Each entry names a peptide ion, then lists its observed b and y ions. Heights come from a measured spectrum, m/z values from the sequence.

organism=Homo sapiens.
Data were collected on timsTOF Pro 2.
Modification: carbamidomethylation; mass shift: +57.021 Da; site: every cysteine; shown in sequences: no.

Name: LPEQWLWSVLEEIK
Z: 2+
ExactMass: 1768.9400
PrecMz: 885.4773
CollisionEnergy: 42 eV
[260.197,829] y2
[389.239,368] y3
[468.245,645] b4
[518.282,776] y4
[654.325,631] b5
[767.409,145] b6
[1003.546,263] y8
[1139.588,171] b9
[1252.672,1000] b10
[1559.810,474] y12

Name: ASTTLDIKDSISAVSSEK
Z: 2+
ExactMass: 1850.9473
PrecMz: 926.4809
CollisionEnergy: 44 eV
[361.172,903] b4
[363.187,290] y3
[450.219,764] y4
[474.256,247] b5
[549.288,108] y5
[589.283,699] b6
[620.325,538] y6
[702.367,559] b7
[707.357,548] y7
[820.441,1000] y8
[907.473,376] y9
[945.489,290] b9
[1022.500,495] y10
[1032.521,527] b10
[1145.605,409] b11
[1150.595,333] y11
[1263.679,559] y12
[1378.706,118] y13
[1402.742,108] b14
[1491.790,108] y14
[1576.806,108] b16

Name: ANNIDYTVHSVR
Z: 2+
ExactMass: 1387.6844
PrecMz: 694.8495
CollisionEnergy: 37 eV
[300.130,603] b3
[361.219,331] y3
[413.214,198] b4
[498.278,625] y4
[528.241,96] b5
[597.347,897] y5
[691.305,500] b6
[698.394,1000] y6
[792.352,177] b7
[861.458,177] y7
[891.421,88] b8
[976.485,632] y8
[1028.480,360] b9
[1089.569,316] y9
[1203.612,375] y10

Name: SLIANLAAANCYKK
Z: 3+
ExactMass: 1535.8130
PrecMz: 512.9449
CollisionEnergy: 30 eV
[314.207,631] b3
[612.314,345] y11++
[668.856,1000] y12++
[712.345,286] y5
[783.382,464] y6
[854.419,322] y7
[925.456,119] y8
[1038.540,679] y9
[1152.583,417] y10

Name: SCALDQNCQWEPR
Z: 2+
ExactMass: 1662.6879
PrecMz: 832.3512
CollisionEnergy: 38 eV
[248.070,477] b2
[319.107,651] b3
[401.214,140] y3
[587.294,1000] y4
[715.352,116] y5
[875.383,488] y6
[949.350,465] b8
[989.426,128] y7
[1077.409,604] b9
[1117.484,465] y8
[1232.511,116] y9
[1263.488,570] b10
[1345.595,116] y10

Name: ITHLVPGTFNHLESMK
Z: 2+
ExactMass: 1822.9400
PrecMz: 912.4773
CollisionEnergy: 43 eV
[352.198,557] b3
[365.185,677] y3
[465.282,1000] b4
[494.228,242] y4
[564.350,726] b5
[744.371,387] y6
[966.541,419] b9
[1106.530,177] y9
[1260.604,541] y11
[1330.727,444] b12
[1359.673,371] y12
[1472.757,557] y13

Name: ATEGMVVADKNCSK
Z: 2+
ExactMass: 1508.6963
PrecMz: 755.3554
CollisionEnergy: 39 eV
[302.135,323] b3
[359.156,426] b4
[394.175,142] y3
[490.197,168] b5
[508.218,652] y4
[589.265,568] b6
[636.313,1000] y5
[688.333,174] b7
[751.340,529] y6
[822.377,826] y7
[921.446,781] y8
[1020.514,168] y9
[1116.535,174] b11
[1151.555,168] y10
[1208.576,271] y11
[1276.566,239] b12
[1337.619,71] y12
[1363.598,129] b13

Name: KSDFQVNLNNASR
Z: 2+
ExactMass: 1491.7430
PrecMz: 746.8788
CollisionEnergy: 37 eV
[331.161,580] b3
[447.231,855] y4
[478.230,159] b4
[561.274,797] y5
[606.288,1000] b5
[674.358,377] y6
[705.357,565] b6
[788.401,870] y7
[887.469,594] y8
[1015.528,710] y9
[1046.526,333] b9
[1160.569,145] b10
[1162.596,159] y10
[1277.623,391] y11
[1364.655,406] y12

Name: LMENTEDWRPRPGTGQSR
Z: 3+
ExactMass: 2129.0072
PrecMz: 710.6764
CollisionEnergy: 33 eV
[245.132,527] b2
[374.174,582] b3
[478.257,400] y9++
[488.217,100] b4
[556.308,127] y10++
[605.300,255] y6
[649.347,736] y11++
[702.353,100] y7
[706.861,1000] y12++
[714.838,100] b11++
[718.308,100] b6
[833.335,436] b7
[870.910,91] b15++
[878.927,473] y15++
[934.939,373] b16++
[943.449,136] y16++
[1008.969,427] y17++
[1175.515,227] b9

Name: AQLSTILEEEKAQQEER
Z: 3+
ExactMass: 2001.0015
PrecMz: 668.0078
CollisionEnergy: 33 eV
[313.187,663] b3
[433.204,761] y3
[444.730,707] y7++
[509.252,804] y8++
[561.263,587] y4
[638.294,1000] y10++
[689.321,576] y5
[694.836,163] y11++
[751.378,630] y12++
[760.358,109] y6
[801.902,261] y13++
[845.418,576] y14++
[888.453,130] y7
[901.960,620] y15++
[1017.496,304] y8
[1146.539,120] y9
[1275.581,391] y10
[1388.665,109] y11